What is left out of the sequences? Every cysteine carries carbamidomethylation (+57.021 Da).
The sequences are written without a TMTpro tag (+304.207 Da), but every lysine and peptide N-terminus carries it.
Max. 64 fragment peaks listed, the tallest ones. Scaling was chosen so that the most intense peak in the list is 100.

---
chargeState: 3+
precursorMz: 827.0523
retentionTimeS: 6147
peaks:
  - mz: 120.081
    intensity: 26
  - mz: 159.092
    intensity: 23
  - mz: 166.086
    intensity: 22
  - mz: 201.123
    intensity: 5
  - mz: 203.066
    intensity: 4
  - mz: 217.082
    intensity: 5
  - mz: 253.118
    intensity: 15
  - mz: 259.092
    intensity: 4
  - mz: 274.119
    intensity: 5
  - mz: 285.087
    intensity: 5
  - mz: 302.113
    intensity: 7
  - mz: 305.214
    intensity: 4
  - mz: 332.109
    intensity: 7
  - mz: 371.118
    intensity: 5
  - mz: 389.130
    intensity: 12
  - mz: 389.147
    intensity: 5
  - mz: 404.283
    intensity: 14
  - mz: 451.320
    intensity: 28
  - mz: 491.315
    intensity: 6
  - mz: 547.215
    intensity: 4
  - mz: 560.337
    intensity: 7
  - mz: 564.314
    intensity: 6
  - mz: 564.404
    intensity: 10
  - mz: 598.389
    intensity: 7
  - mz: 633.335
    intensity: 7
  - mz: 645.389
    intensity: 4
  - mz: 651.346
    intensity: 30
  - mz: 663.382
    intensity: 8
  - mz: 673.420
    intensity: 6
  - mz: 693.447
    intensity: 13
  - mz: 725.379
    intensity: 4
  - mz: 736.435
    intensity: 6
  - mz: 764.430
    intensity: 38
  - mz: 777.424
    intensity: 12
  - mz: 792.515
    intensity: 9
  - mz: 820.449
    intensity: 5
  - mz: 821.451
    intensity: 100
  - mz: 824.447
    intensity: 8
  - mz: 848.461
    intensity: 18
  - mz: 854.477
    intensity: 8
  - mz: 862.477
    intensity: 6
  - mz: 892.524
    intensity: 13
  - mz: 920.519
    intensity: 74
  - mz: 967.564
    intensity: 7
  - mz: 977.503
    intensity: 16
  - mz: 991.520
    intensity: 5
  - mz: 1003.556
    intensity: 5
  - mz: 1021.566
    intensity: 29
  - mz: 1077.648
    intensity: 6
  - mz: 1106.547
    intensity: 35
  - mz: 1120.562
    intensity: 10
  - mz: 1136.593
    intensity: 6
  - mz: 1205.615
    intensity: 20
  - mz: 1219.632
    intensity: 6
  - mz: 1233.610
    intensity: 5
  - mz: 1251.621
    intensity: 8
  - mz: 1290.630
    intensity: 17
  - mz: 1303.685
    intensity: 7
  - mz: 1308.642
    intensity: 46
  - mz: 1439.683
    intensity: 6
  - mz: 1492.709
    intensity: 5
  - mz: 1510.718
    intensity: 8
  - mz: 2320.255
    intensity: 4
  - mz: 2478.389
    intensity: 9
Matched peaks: y1 +F (166.086), y2 +S (253.118), b1 +V (404.283), b2 +S (491.315), b3 +C (651.346), b4 +L (764.430), b5 +G (821.451), b6 +V (920.519), b7 +T (1021.566), b8 +D (1136.593), b9 +D (1251.621), b10 +G (1308.642), b11 +M (1439.683), b12 +A (1510.718), b3-H2O (633.335), b7-H2O (1003.556), b9-H2O (1233.610), b10-H2O (1290.630), b12-H2O (1492.709), a4 (736.435), a6 (892.524), internal VT (201.123), internal DS (203.066), internal TD (217.082), internal SW (274.119), internal WD (302.113), internal TDD (332.109), internal TDDG (389.130), internal SWD (389.147), immonium F (120.081), immonium W (159.092), intact tag (305.214)
Candidate: VSCLGVTDDGMAVATGSWDSF
Estimated confidence: firm, 99%
Modified residues: only the fixed ones
Error: -0.7 ppm
Matched intensity: 65%
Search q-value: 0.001
Cleavage: one end was not made by the enzyme

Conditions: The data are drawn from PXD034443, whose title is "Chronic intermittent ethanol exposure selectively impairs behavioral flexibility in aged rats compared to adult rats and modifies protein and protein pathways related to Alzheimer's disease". Taxon: Rattus norvegicus. Enzymatic digestion was performed using trypsin. Data were collected on Q Exactive HF.